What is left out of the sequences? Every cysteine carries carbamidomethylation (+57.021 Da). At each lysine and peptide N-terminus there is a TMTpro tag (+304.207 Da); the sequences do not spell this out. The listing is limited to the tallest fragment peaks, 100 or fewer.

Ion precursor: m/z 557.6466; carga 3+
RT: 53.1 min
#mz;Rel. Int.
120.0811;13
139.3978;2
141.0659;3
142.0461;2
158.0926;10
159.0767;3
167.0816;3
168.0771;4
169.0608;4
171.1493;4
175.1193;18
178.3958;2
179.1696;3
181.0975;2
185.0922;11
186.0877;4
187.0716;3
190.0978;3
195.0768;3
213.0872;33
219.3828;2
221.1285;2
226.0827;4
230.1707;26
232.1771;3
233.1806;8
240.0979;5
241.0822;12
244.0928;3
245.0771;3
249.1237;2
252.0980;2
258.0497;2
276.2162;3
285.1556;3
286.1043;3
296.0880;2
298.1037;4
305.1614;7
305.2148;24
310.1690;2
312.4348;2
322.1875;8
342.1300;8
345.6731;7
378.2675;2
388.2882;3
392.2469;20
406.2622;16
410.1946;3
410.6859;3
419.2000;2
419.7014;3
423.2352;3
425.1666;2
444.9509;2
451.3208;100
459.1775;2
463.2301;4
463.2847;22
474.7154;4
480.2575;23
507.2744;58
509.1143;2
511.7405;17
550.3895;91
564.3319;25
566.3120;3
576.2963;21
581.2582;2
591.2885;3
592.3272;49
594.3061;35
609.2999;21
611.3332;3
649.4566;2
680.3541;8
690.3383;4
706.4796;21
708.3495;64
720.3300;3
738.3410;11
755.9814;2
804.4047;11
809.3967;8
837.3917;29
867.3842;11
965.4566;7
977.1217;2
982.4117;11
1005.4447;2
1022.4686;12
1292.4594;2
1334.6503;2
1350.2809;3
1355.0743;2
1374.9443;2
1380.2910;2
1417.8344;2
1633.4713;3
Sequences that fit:
  SDSNEQGVVK (0.99)
PTMs: only the fixed ones; Chemical formula: C58[13C]14H121N15[15N]4O25; Bonds covered: 9 of 9; Observed mass: 1669.918 Da; Order not shown by the fragments: none
Peak labels:
y1 451.32
y2 550.39
y3 649.46
y4 706.48
b1 392.25
b2 507.27
b3 594.31
b4 708.35
b5 837.39
b6 965.46
b7 1022.47
b3-H2O 576.30
b4-H2O 690.34
b7-NH3 1005.44
a3 566.31
a4 680.35
a5 809.40
int. QG-CO 158.09
int. QG 186.09
int. NE-H2O 226.08
int. NE 244.09
int. QGV 285.16
intact tag 305.21

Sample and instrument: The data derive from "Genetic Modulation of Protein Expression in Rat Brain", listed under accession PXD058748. Sample organism: Rattus norvegicus. Conditions of this sample: material: whole brain. Enzyme used for proteolysis: trypsin. MS2 spectra: HCD, acquired on Orbitrap Fusion.